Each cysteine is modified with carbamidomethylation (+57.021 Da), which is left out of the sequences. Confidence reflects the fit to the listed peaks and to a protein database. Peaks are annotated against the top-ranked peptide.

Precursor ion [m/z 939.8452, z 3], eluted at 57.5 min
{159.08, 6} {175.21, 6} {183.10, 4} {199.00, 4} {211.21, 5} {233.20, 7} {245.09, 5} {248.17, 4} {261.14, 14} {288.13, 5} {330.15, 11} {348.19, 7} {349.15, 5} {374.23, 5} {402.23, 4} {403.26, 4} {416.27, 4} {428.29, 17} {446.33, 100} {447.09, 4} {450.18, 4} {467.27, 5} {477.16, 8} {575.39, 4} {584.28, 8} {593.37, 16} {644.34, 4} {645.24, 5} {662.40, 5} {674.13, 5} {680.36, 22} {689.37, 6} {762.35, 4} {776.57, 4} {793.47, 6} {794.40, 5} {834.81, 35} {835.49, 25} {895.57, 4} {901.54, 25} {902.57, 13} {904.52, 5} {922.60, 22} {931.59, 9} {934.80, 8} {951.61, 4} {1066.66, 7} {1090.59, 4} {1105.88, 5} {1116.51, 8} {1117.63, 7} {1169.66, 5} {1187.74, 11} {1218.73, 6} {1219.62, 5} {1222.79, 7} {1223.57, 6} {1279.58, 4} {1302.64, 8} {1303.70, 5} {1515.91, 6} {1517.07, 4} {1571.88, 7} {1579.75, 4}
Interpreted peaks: y8 = 901.54, b4-NH3 = 428.29, b2 = 261.14, y8 13C = 902.57, b8-H2O = 931.59, y5-H2O = 584.28, y11 = 1302.64, y10 = 1116.51, a2 = 233.20, y10 13C = 1117.63, y6 = 689.37, b14 = 1515.91, immonium W = 159.08, y1 = 175.21, b7 = 793.47, b3 = 374.23, y20^2 = 1105.88, y2 = 288.13, y11 13C = 1303.70, b14 13C = 1517.07
Assignment: LFIAYQGRPTPTAVWSKPDSNLSLR
Match confidence: 99%
Mods: none | Molecular formula: C129H201N35O36 | Precursor error: +5.8 ppm | Intensity explained: 29% | Backbone bonds with an ion: 10 of 24 | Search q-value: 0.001 | Measured neutral mass: 2816.514 Da | Residues the ladder does not order: L1-F2, A4-Y5, Q6-G7, R8-V14, S16-K17, P18-D19, S20-S23

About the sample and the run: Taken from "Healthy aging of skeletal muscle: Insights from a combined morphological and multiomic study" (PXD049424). Organism: Homo sapiens. Sample details: material: skeletal muscle biopsy; clinical group: healthy (no neuromuscular disorder); extract: whole tissue protein lysate, tryptic digest. Peptides were generated by digestion with trypsin. Instrument and fragmentation method: Orbitrap Fusion Lumos, HCD. Expect fragment mass errors of up to 0.5 m/z.